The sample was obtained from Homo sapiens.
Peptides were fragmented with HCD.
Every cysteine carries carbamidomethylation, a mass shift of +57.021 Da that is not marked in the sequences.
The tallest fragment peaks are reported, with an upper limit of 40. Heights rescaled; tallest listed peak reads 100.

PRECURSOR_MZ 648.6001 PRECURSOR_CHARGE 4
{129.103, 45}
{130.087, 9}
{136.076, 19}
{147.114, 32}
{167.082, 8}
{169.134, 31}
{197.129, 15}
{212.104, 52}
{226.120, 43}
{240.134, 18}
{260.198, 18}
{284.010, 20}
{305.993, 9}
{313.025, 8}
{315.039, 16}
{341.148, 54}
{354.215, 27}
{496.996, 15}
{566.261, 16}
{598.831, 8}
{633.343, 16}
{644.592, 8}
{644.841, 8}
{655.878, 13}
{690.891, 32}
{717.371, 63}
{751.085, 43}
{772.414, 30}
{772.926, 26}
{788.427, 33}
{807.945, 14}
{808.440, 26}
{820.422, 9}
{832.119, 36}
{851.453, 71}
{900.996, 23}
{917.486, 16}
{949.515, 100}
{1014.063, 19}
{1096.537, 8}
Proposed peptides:
1) PNEPQKPVSAYALFFRDTQAAIK	high
Mods: none
Calculated mass: 2590.3544 Da
Labelled peaks: 949.515 = y17++; 851.453 = y15++; 341.148 = b3; 212.104 = b2; 129.103 = y1-H2O; 751.085 = y20+++; 226.120 = internal PQ; 832.119 = y22+++; 690.891 = y12++; 147.114 = y1; 169.134 = internal PV-CO; 772.414 = y13++; 354.215 = internal PQK; 808.440 = y14++ isotope; 900.996 = y16++; 136.076 = imm(Y); 260.198 = y2; 566.261 = b5; 633.343 = y17+++; 197.129 = internal PV; 807.945 = y14++; 130.087 = y1-NH3; 598.831 = y10++